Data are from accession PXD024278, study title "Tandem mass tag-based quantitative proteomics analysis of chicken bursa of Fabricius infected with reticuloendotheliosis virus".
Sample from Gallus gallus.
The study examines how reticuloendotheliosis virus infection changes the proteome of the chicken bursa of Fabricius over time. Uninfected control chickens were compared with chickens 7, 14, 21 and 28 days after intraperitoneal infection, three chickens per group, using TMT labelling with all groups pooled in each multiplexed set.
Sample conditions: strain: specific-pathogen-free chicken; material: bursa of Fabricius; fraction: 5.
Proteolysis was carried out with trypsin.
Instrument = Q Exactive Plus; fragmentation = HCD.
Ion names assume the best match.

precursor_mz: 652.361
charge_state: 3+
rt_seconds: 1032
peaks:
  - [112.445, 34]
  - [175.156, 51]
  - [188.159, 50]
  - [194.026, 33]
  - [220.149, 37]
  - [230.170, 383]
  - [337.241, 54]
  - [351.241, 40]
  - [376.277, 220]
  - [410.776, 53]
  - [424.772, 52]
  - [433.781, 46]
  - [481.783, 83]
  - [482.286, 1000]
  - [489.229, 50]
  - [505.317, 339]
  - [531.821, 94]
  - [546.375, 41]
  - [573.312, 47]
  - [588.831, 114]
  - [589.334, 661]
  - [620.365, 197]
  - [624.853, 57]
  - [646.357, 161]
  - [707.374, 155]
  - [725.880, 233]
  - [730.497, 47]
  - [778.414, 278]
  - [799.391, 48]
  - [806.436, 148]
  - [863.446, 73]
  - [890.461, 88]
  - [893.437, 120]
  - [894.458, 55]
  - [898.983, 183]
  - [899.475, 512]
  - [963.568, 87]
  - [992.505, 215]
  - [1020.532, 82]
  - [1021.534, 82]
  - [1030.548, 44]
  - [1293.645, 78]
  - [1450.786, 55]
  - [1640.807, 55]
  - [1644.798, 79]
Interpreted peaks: 376.277 = y1; 505.317 = y2; 707.374 = y4; 778.414 = y5; 893.437 = y6; 992.505 = y7; 806.436 = y10²⁺; 351.241 = b2²⁺; 424.772 = b3²⁺; 963.568 = b4; 482.286 = b4²⁺; 531.821 = b5²⁺; 589.334 = b6²⁺; 624.853 = b7²⁺; 725.880 = b9²⁺; 646.357 = precursor-H2O³⁺; 230.170 = tag ion
Assignment: (tmt)-NK(tmt)FDVDASDEK(tmt) (prob. 0.99)
PTMs: a TMT 6/10/11-plex tag on the N-terminus, a TMT 6/10/11-plex tag on K2 and a TMT 6/10/11-plex tag on K11 | Monoisotopic mass: 1954.0616 Da | Matched intensity: 64% | Bond coverage: 9 of 10 | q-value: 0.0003 | Order not fixed by the main ion series: S8-D9